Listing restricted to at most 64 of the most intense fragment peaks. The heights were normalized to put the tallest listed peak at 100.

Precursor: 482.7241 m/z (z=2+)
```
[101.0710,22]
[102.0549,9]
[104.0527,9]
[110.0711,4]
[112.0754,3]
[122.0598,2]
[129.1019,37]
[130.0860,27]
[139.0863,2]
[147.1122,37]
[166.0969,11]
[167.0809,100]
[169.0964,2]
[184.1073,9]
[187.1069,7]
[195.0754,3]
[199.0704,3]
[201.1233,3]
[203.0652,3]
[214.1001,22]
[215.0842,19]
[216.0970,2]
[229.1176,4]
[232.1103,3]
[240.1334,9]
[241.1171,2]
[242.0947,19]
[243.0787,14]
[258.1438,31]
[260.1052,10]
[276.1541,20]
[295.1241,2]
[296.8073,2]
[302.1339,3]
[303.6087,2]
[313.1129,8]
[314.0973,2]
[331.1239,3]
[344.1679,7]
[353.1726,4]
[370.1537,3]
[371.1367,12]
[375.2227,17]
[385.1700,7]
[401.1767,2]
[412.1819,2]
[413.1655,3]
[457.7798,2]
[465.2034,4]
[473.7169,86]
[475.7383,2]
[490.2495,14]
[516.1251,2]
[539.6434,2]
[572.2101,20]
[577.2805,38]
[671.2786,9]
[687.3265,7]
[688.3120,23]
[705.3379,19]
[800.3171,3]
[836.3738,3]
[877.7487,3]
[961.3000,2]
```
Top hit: QMQSDVEK
How sure: 99%
Mods: none | Elemental formula: C38H65N11O16S | Intensity explained: 69% | Cleavages seen: 7 of 7 | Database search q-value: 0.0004 | Measured neutral mass: 963.434 Da | Order not shown by the fragments: none
Peak assignments: a1 = 101.0710, immonium E = 102.0549, immonium M = 104.0527, y1-18 = 129.1019, y1-17 = 130.0860, y1 = 147.1122, int(VE-28) = 201.1233, int(SD) = 203.0652, int(QS) = 216.0970, int(VE) = 229.1176, a2 = 232.1103, b2-18 = 242.0947, b2-17 = 243.0787, y2-18 = 258.1438, b2 = 260.1052, y2 = 276.1541, int(SDV) = 302.1339, int(QSD-18) = 313.1129, int(QSD) = 331.1239, y6-18^2 = 344.1679, y6^2 = 353.1726, b3-18 = 370.1537, b3-17 = 371.1367, y3 = 375.2227, precursor-18^2 = 473.7169, y4 = 490.2495, b5-18 = 572.2101, y5 = 577.2805, b6-18 = 671.2786, y6-18 = 687.3265, y6-17 = 688.3120, y6 = 705.3379, b7-18 = 800.3171, y7 = 836.3738

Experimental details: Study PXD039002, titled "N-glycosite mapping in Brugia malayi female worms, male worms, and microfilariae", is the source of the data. The sample was taken from Brugia malayi. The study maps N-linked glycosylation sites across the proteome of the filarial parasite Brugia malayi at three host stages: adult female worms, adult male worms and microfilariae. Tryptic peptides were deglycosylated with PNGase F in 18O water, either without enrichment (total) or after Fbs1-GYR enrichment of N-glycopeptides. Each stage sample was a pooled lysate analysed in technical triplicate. Sample conditions: material: whole worms; time: adult female; treatment: PNGase F deglycosylation in 18O water; extract: total tryptic peptides (no enrichment). Digestion: trypsin. MS instrument: Q Exactive | fragmentation: HCD.